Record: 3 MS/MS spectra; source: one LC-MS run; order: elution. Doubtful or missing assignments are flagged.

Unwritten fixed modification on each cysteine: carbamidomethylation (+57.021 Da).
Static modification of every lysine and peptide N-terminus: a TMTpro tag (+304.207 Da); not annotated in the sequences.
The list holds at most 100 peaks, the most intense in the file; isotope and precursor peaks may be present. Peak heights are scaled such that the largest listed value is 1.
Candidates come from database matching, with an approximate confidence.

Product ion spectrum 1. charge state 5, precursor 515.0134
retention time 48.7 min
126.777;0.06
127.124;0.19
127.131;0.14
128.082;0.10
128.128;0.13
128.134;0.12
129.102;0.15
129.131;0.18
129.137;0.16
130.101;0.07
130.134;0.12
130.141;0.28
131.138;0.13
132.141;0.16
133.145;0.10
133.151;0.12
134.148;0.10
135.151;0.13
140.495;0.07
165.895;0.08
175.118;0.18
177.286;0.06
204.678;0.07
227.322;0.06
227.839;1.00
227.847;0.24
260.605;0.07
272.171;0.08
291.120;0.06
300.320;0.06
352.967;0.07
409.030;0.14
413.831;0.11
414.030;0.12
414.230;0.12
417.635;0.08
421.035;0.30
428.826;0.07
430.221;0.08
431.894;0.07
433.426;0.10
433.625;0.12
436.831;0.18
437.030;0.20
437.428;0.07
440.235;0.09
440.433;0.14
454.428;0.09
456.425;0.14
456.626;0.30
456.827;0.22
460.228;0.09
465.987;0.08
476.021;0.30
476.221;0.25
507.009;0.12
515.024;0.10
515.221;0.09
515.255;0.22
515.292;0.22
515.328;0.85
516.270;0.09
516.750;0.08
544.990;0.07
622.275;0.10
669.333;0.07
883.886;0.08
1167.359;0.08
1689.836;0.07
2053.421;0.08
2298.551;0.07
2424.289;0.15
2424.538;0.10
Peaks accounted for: nothing assigned
First choice: none found

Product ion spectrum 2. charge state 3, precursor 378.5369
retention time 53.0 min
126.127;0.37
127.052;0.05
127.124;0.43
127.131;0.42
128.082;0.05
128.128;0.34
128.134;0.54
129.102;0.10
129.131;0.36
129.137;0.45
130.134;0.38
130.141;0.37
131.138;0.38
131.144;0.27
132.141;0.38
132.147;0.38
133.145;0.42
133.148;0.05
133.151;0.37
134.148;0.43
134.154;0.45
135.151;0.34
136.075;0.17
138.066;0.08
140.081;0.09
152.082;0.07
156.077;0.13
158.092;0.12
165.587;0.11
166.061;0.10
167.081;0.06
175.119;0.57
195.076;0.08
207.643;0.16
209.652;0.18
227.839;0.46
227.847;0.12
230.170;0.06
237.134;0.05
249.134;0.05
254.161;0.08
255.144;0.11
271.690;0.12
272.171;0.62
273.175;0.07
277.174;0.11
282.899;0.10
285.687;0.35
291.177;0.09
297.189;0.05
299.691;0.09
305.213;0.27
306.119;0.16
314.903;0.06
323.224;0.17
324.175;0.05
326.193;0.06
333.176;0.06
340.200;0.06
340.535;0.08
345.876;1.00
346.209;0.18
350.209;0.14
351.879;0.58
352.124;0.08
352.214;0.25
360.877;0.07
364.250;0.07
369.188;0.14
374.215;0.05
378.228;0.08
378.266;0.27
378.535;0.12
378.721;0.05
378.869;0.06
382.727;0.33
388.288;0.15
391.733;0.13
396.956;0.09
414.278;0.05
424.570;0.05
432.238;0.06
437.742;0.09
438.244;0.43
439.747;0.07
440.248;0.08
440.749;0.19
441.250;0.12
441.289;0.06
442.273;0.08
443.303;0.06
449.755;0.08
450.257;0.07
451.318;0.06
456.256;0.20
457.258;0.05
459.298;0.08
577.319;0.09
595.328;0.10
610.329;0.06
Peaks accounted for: nothing assigned
First choice: none found

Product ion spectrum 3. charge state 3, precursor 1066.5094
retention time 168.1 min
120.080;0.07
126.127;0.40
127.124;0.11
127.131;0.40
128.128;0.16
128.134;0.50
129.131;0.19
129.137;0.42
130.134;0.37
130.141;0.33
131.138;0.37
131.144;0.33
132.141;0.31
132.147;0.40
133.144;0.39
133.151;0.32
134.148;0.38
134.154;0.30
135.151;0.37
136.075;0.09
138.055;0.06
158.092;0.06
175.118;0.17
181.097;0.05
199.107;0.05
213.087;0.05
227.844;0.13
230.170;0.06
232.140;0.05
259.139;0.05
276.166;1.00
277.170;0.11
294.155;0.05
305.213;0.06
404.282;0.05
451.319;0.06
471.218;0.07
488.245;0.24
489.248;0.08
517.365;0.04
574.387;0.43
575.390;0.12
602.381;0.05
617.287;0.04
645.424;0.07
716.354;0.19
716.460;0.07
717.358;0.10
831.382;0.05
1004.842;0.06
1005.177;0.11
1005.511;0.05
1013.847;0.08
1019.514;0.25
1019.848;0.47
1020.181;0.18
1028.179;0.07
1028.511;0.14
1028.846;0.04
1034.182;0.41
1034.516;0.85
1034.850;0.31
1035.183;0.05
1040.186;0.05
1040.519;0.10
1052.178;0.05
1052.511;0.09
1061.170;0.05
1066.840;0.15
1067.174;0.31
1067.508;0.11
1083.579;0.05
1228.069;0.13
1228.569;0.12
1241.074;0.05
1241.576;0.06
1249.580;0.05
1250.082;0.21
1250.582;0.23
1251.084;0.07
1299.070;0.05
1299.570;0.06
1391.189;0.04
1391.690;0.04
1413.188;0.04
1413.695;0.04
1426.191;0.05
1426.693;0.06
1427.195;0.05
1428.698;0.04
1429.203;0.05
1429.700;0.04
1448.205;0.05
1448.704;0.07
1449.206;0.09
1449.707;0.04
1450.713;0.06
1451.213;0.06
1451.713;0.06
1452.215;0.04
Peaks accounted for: nothing assigned
First choice: no reliable match

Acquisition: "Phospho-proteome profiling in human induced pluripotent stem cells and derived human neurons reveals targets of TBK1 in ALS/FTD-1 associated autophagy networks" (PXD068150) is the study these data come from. Material from Homo sapiens was analysed. Sample conditions: method: TMTpro 18-plex, Orbitrap HCD MS2. The digest was prepared with trypsin. How were the ions fragmented? By HCD.